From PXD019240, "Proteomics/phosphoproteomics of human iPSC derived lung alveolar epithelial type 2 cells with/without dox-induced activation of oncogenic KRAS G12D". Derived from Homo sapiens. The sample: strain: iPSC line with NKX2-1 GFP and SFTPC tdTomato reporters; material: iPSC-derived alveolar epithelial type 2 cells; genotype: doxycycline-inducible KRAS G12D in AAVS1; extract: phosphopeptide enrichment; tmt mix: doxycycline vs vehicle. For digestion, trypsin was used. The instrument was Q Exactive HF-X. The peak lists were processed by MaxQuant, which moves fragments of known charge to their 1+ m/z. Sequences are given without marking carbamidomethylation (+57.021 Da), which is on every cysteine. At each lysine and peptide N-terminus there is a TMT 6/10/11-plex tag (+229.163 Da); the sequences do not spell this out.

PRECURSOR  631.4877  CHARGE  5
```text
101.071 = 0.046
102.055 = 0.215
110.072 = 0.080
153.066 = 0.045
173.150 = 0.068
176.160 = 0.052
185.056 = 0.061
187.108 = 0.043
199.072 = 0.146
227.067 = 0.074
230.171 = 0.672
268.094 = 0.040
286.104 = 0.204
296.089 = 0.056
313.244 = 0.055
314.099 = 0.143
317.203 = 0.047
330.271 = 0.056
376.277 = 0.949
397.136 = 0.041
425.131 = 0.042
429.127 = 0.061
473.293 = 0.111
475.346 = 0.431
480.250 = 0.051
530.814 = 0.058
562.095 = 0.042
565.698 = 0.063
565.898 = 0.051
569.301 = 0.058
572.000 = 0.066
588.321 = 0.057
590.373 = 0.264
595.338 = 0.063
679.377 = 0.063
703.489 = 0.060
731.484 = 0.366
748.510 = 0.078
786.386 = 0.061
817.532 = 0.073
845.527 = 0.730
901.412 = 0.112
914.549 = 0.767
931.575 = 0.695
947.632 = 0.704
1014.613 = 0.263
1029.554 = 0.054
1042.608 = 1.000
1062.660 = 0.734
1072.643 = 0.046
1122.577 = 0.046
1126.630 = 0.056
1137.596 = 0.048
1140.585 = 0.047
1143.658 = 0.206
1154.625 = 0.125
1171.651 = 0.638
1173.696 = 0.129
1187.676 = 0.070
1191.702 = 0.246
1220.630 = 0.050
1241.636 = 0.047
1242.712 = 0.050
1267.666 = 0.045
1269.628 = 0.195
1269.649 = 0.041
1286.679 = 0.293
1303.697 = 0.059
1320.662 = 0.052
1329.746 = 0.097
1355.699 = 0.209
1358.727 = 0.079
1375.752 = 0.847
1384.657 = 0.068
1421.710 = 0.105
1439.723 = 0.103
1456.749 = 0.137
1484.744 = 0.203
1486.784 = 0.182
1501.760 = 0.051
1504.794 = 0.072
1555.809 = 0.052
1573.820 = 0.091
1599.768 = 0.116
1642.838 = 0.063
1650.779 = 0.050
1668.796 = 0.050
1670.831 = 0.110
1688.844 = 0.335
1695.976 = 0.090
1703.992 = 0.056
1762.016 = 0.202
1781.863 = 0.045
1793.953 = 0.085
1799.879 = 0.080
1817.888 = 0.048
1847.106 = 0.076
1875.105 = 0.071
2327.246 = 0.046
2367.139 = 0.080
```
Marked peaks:
y1: 376.277
y2: 475.346
y3: 590.373
y4: 947.632
y5: 1062.660
y6: 1191.702
b1: 317.203
b3: 731.484
b4: 845.527
b6: 1140.585
b7: 1269.628
b8: 1384.657
y6-H2O: 1173.696
y8-H3PO4: 1375.752
y9-H3PO4: 1504.794
b5-H3PO4: 914.549
b6-H3PO4: 1042.608
b6-H2O: 1122.577
b7-H3PO4: 1171.651
b8-H3PO4: 1286.679
a3: 703.489
a4: 817.532
a7: 1241.636
int. DK: 473.293
int. DKD: 588.321
Q immonium: 101.071
E immonium: 102.055
cleaved tag: 230.171
Possible identities: {"SGKNS(+79.97)QEDS(+79.97)EDS(+79.97)EDKDVK": "95%"}
Chemical formula: C109[13C]16H208N27[15N]4O56P3 | Theoretical neutral mass: 3152.4012 Da | Backbone bonds with an ion: 12 of 17 | Measured neutral mass: 3152.402 Da | Order not fixed by the main ion series: G2-K3, S5-Q6, S9-S12